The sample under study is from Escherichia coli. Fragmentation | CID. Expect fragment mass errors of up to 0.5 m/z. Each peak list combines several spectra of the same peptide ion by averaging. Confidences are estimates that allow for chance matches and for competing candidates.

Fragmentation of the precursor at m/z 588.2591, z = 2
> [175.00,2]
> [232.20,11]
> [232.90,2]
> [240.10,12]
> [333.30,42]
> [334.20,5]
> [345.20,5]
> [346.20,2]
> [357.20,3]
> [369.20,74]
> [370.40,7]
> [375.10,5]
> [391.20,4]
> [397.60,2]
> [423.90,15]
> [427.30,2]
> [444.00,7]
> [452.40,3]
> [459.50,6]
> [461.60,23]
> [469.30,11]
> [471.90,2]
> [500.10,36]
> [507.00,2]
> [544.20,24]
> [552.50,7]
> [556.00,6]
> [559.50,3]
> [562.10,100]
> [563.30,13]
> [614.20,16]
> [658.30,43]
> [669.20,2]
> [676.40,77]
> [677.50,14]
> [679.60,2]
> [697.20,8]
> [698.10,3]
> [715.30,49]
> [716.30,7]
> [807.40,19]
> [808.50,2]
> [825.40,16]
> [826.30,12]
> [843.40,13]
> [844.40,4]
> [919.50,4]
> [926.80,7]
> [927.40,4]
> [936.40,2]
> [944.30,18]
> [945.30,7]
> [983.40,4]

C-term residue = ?
Arginine (R)

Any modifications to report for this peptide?
Yes, it is modified: cyclisation to pyroglutamate on Q1.

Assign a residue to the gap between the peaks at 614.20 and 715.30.
Here the gap is 101.10, a match for threonine (T) with its residue mass of 101.05.

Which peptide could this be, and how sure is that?
Q(-17.03)QEMNTQTGR
Probability: 0.99

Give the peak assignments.
232.20 y2 | 240.10 b2 | 333.30 y3 | 369.20 b3 | 370.40 b3 isotope | 500.10 b4 | 614.20 b5 | 676.40 y6 | 677.50 y6 isotope | 697.20 b6-H2O | 698.10 b6-H2O isotope | 715.30 b6 | 716.30 b6 isotope | 807.40 y7 | 808.50 y7 isotope | 825.40 b7-H2O | 843.40 b7 | 844.40 b7 isotope | 919.50 y8-NH3 | 927.40 b8-NH3 | 936.40 y8 | 944.30 b8 | 945.30 b8 isotope | 983.40 b9-H2O

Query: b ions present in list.
b2, b3, b4, b5, b6, b7 and b8.